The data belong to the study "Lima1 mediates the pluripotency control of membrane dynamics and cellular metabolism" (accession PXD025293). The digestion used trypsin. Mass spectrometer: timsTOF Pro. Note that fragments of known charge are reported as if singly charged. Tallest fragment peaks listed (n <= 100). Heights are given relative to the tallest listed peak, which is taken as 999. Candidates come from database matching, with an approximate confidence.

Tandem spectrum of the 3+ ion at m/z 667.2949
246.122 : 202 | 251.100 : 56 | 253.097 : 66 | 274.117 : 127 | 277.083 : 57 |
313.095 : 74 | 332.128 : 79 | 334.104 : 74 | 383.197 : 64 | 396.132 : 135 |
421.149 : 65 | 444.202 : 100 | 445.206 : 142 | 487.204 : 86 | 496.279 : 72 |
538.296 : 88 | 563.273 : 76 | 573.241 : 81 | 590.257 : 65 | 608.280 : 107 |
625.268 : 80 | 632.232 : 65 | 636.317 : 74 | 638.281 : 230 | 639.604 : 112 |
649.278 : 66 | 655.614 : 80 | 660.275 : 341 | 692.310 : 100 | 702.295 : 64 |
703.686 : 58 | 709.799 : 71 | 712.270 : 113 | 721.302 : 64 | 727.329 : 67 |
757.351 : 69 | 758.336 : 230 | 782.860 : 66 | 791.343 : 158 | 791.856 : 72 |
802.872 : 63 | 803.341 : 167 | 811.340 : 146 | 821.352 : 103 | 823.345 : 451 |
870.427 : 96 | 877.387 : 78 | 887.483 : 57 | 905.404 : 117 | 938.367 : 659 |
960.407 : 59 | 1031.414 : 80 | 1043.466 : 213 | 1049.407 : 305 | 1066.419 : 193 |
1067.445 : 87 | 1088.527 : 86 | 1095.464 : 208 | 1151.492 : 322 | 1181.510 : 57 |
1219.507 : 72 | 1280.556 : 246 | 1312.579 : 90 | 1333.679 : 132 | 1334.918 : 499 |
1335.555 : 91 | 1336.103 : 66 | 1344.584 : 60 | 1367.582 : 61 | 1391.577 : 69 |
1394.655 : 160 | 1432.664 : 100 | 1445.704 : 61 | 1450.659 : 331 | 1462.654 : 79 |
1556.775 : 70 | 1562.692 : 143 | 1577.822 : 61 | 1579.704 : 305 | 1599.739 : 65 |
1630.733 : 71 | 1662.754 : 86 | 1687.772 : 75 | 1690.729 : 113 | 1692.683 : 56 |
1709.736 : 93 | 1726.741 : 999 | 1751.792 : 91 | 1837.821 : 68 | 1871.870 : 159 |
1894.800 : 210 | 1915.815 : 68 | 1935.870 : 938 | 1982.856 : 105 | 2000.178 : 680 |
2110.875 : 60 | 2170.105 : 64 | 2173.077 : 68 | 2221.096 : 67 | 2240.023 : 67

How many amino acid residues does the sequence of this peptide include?
Residues: 16.

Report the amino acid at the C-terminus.
Residue: lysine (K).

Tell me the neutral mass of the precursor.
Mass (neutral) 1998.863 Da, computed as (m/z − 1.00728) × 3.

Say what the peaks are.
444.202 → y3 +HC[Carbamidomethyl]K
573.241 → y4 +E
660.275 → y5 +S
823.345 → y6 +Y
938.367 → y7 +D
1066.419 → y8 +Q
590.257 → y9^2 +L
1280.556 → y10 +T
1450.659 → y12 +GL
1579.704 → y13 +E
1726.741 → y14 +M[Oxidation]
638.281 → y15^3 +W
274.117 → b2 +SW
421.149 → b3 +M[Oxidation]
821.352 → b7
1049.407 → y8-17
1894.800 → y15-18
702.295 → b6-18
757.351 → b7-64
803.341 → b7-18
246.122 → a2
334.104 → internal M[Oxidation]EG

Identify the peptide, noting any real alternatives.
1. SWM[Oxidation]EGLTLQDYSEHC[Carbamidomethyl]K - 90%